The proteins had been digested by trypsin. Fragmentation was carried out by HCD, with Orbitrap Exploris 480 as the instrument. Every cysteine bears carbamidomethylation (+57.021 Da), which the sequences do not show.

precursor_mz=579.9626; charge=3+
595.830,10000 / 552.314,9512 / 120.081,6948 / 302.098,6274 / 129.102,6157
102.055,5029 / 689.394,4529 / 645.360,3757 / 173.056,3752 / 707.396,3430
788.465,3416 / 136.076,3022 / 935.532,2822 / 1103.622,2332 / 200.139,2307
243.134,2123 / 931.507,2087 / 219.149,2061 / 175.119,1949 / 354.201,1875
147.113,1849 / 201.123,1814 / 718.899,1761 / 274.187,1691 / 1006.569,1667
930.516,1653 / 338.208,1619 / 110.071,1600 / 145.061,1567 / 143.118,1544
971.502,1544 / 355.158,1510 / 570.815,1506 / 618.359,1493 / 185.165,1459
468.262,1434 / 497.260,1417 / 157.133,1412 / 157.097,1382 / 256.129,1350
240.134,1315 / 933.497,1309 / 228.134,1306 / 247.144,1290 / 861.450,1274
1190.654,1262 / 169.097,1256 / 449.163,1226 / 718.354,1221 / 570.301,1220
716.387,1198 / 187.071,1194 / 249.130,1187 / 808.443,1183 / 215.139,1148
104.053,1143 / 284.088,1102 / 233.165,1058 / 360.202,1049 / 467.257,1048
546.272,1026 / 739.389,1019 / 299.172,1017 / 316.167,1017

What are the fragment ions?
175.12 -> y1 | 274.19 -> y2 | 618.36 -> y5 | 689.39 -> y6 | 788.47 -> y7 | 935.53 -> y8 | 1006.57 -> y9 | 1103.62 -> y10 | 552.31 -> y10++ | 1190.65 -> y11 | 595.83 -> y11++ | 645.36 -> y12++ | 718.90 -> y13++ | 173.06 -> b2 | 302.10 -> b3 | 449.16 -> b4 | 284.09 -> b3-H2O | 145.06 -> a2 | 169.10 -> internal PA | 187.07 -> internal GE | 219.15 -> internal FV-CO | 247.14 -> internal FV | 256.13 -> internal SPA | 316.17 -> internal PAF | 102.06 -> Imm-E | 120.08 -> Imm-F

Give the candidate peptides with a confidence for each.
DGEFVSPAFVASKEVR (99%)

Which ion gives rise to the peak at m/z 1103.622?
At m/z 1103.622: y10, corresponding to the last 10 residues (PAFVASKEVR), charge 1+.

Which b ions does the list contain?
b2, b3 and b4.

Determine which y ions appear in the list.
y1, y2, y5, y6, y7, y8, y9, y10, y11, y12 and y13.